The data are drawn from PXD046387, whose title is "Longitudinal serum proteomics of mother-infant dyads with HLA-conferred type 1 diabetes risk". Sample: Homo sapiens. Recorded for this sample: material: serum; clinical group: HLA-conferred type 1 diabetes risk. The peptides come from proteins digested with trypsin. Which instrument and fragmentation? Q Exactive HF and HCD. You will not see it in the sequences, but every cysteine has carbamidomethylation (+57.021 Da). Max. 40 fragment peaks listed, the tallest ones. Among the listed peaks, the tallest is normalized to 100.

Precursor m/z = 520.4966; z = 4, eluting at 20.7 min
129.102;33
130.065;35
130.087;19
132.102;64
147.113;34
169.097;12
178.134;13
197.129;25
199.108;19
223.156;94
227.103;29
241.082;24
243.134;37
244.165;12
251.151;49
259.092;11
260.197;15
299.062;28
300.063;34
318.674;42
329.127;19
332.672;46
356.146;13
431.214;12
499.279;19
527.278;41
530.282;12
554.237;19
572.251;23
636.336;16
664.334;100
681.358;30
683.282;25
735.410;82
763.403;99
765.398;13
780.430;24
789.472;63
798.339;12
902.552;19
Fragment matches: y1 132.10, y2-H2O 243.13, int. PAC 329.13, b5++ 332.67, int. PEE 356.15, a4 499.28, b4 527.28, int. PACKD 572.25, b5 664.33, a6 735.41, b6 763.40
Possible peptides:
1. RPCLHVPACKDPEEEEL (highly likely, 90%)
Modifications: only the fixed ones
Monoisotopic mass: 2077.9561 Da
Neutral mass: 2077.957 Da
Looks chimeric with: HITSLEVIK (2+), giving y1 147.11, b2 251.15, y2 260.20, b6 681.36, b7 780.43, y7 789.47, y8 902.55